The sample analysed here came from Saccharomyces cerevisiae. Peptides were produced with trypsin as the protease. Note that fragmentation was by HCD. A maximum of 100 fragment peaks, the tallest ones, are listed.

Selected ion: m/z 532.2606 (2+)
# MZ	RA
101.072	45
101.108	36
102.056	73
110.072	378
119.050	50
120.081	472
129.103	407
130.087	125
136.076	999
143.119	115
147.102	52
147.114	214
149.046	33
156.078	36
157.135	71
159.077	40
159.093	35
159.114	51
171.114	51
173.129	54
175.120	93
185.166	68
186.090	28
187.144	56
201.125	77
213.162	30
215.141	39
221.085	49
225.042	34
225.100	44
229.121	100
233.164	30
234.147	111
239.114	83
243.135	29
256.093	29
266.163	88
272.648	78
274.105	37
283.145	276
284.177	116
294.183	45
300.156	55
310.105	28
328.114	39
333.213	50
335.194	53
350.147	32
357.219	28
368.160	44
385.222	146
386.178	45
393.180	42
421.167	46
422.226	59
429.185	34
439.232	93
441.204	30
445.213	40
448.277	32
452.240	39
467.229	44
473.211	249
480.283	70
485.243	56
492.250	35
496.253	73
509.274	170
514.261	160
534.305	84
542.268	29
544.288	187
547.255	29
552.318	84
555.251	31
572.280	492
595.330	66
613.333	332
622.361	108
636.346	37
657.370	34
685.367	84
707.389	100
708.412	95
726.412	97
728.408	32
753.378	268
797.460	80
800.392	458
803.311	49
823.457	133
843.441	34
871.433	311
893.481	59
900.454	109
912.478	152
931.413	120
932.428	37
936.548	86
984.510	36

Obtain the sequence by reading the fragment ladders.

Precursor m/z = 532.2606, charge = 2+, neutral mass = 1062.507 Da.

Starting from water plus a proton (19.018), the y series reads from the C-terminus:
y1 147.114: +128.096 = K
y2 234.147: +87.033 = S
y3 333.213: +99.066 = V
y4 480.283: +147.070 = F
y? 753.378: +273.095 = maybe S + W; order not shown
y? 900.454: +147.076 = F
Going from the last y ion to the whole peptide (MH+): 163.06 = Y

Result: YF<gap 273.095>FVSK, incomplete where a mass is shown.

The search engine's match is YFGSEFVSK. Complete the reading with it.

- GSE: calculated 273.096, observed 273.095
Calculated mass 1062.502 Da; observed 1062.507 Da.

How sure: very strong
Annotated peaks: immonium K at 101.108, immonium E at 102.056, immonium F at 120.081, y1-H2O at 129.103, y1-NH3 at 130.087, immonium Y at 136.076, y1 at 147.114, y2 at 234.147, internal GSE-H2O at 256.093, internal GSE at 274.105, a2 at 283.145, y3 at 333.213, b3-H2O at 350.147, b3 at 368.160, y4 at 480.283, y7 at 753.378, y8 at 900.454